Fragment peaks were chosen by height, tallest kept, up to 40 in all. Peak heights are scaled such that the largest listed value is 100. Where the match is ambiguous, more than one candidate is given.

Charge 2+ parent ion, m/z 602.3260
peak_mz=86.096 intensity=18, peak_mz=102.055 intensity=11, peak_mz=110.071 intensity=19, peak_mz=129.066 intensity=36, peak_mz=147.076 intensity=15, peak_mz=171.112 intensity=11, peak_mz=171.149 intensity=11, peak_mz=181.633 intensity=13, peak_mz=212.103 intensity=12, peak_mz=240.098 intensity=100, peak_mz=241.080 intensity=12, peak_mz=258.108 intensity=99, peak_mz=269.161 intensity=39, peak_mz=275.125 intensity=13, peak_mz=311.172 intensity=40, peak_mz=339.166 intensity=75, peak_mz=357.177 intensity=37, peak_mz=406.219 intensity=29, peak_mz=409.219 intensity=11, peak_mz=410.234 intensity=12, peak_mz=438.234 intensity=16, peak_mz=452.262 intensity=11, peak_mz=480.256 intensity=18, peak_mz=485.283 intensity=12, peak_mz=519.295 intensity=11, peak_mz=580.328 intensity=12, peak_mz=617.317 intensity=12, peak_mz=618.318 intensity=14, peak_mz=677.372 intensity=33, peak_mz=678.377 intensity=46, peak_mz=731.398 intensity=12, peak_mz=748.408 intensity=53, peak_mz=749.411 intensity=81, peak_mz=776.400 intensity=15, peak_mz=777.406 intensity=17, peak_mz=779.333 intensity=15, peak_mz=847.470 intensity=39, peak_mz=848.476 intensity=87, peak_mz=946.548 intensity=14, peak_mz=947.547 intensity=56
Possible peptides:
1) EQVVAGTLHHL (0.99)
Modified residues: none
Chemical formula: C53H86N16O16
Theoretical neutral mass: 1202.6408 Da
Backbone bonds with an ion: 6 of 10
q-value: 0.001
Termini: one end was not made by the enzyme
Order not fixed by the main ion series: E1-Q2, G6-L8, H10-L11
Annotation:
b2-H2O	240.098
b2	258.108
b3-H2O	339.166
y7	748.408
y2	269.161
y8	847.470
b3	357.177
int(AG)	129.066
y6	677.372
y3	406.219
imm. H	110.071
imm. L/I	86.096
b4-H2O	438.234
y9	946.548
int(HH)	275.125
b2-NH3	241.080
a1	102.055
int(VA)	171.112
int(GTLH)	409.219

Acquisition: Source species: Arabidopsis thaliana. The proteins were cleaved with trypsin. Peptides were fragmented with HCD and the spectra were recorded on Orbitrap Fusion.